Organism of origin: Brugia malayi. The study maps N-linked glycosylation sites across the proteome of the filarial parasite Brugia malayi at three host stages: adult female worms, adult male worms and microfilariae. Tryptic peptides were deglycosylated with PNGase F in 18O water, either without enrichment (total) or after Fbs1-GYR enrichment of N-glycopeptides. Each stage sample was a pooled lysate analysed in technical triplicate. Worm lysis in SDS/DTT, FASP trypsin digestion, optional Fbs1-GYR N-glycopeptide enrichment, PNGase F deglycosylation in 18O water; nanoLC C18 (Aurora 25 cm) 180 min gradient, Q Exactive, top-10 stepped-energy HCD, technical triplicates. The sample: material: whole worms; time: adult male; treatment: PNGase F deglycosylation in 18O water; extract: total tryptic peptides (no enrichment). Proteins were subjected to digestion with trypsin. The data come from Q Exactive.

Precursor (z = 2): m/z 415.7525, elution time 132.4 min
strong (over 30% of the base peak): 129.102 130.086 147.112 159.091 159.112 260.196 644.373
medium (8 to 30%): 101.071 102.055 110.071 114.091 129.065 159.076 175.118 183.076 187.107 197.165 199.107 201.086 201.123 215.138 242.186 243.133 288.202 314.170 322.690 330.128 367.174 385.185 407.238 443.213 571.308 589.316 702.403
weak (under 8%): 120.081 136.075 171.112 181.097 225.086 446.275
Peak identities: y1 at 147.112 | y2 at 260.196 | y5 at 589.316 | y6 at 702.403 | b2 at 242.186 | b5 at 571.308 | y1-H2O at 129.102 | y1-NH3 at 130.086 | precursor-NH3++ at 407.238 | internal LEA at 314.170 | internal EAE at 330.128 | internal LEAE at 443.213 | Imm-E at 102.055
Peptide candidates:
  KLEAEIK [speculative, 35%]
  KLDDVLK [speculative, 25%]
Neutral mass: 829.490 Da